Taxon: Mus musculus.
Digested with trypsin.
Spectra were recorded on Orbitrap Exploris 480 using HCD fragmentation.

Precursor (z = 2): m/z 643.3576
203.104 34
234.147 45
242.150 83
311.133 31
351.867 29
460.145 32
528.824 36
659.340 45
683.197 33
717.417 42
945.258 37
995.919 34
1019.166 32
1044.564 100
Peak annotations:
234.147: y2
242.150: b2
717.417: y6
1044.564: y9
Shortlist:
1. LQAQQELLQSK (90%)
Modified residues: none; Chemical formula: C55H96N16O19; Calculated mass: 1284.7038 Da; Protein match: Tyrosine-protein kinase Fes/Fps (Fes, P16879); Protein's organism: Mus musculus; Stretches of unproven order: L1-Q2, A3-Q5, E6-Q9, S10-K11